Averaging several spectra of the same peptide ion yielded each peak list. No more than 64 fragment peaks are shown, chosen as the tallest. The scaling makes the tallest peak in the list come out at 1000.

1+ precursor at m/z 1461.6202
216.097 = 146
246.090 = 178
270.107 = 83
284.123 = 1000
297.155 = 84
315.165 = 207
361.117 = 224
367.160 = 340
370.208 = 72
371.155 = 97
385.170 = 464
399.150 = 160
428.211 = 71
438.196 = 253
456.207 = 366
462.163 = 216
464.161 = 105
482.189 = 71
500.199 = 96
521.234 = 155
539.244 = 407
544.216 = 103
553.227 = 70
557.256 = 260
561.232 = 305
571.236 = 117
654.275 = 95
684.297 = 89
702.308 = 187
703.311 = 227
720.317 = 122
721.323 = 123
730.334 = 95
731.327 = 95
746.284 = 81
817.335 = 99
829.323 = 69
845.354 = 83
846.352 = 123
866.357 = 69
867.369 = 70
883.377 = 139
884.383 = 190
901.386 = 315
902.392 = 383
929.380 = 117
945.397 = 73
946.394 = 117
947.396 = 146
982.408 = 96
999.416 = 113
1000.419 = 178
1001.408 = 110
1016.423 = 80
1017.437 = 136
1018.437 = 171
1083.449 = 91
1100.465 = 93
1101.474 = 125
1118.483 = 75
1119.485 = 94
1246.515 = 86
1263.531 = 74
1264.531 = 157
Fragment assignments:
ion	m/z
b3	315.165
b5	561.232
y8-18	883.377
y8	901.386
b9	945.397
b10-17	999.416
b10	1016.423
b11-17	1100.465
b11-17 isotope	1101.474
b12-17	1263.531
Top hit: VTNMDPADTATYY - fairly confident, 90%
Modifications: none
Formula: C63H92N14O24S
Explained intensity: 15%

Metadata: Method used for fragmentation: HCD.